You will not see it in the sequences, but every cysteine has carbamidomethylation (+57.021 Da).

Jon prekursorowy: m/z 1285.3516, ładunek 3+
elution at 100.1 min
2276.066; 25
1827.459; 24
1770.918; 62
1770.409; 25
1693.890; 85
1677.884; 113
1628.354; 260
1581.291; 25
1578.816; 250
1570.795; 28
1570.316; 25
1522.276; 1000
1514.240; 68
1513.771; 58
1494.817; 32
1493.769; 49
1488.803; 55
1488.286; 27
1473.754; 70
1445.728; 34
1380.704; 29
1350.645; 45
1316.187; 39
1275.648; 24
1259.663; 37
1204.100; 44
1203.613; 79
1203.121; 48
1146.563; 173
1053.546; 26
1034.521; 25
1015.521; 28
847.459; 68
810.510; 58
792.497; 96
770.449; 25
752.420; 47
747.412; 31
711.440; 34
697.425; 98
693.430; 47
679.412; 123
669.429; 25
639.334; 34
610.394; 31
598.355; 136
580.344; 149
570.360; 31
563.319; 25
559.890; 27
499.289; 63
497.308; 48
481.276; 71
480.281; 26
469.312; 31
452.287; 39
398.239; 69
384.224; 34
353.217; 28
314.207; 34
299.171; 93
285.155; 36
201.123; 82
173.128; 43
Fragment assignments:
173.128 a2
201.123 b2
285.155 int GQV
299.171 int LGQ
314.207 b3
353.217 b4-H2O
384.224 int GQVV
398.239 int VLGQ
481.276 b5-H2O
499.289 b5
570.360 a6
580.344 b6-H2O
598.355 b6
639.334 int PGEELL
669.429 a7
679.412 b7-H2O
697.425 b7
747.412 y15^2
770.449 y7
792.497 b8-H2O
810.510 b8
847.459 y17^2
1146.563 y22^2
1203.121 y23^2
1203.613 y23^2 isotope
1259.663 y24^2
1316.187 y25^2
1380.704 y26^2
1473.754 y28^2
1513.771 y29-NH3^2
1522.276 y29^2
1570.316 y30-NH3^2
1578.816 y30^2
1628.354 y31^2
1677.884 y32^2
1693.890 y17
1770.409 y34^2
1770.918 y34^2 isotope
Match: TVLGQVVLPGEELLLPEQEDAEGPGGAVERPLSLNAR with an M+1 precursor (good, 90%)
Theoretical neutral mass: 3852.0269 Da
Explained intensity: 81%
Backbone bonds with an ion: 15 of 36
Protein: Exosome complex component RRP40 (EXOSC3, Q9NQT5)
Observed mass: 3853.033 Da (M+1 peak)
Order not shown by the fragments: T1-V2, G4-Q5, G10-E11, P16-D20, A21-E22, G23-R30, P31-R37

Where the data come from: Sample source (organism): Homo sapiens. Experimental condition: strain: NB4; material: cells; medium: RPMI-1640; method: label-free nanoLC-MS/MS, Q Exactive, Top10 HCD. Proteins were proteolysed with trypsin. Fragmentation mode: HCD.